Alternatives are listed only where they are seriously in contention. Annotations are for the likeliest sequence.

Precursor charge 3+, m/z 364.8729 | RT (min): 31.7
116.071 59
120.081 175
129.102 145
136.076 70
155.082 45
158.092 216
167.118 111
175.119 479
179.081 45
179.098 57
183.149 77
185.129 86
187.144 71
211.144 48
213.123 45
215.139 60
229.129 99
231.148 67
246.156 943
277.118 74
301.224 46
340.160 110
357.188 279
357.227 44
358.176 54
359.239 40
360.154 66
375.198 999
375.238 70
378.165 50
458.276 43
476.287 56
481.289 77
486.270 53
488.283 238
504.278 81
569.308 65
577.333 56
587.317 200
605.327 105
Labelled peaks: 175.12 y1, 246.16 y2, 375.20 y3, 488.28 y4, 375.24 b3, 504.28 b4, 605.33 b5, 158.09 y1-NH3, 229.13 y2-NH3, 357.19 y3-H2O, 358.18 y3-NH3, 179.10 y3-H2O++, 211.14 b2-NH3, 357.23 b3-H2O, 486.27 b4-H2O, 587.32 b5-H2O, 476.29 a4, 577.33 a5, 187.14 int. TL-CO, 215.14 int. TL, 277.12 int. FE, 360.15 int. FET-H2O, 378.17 int. FET, 120.08 Imm-F
First choice: KVFETLEAR 0.99
PTMs: none
Molecular formula: C49H81N13O15
Precursor error: -0.6 ppm
Explained intensity: 80%
Protein match: Nuclear factor NF-kappa-B p105 subunit (NFKB1, P19838)
Location: 148-156

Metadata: Derived from Homo sapiens. The protease here was trypsin. Fragmentation type: HCD.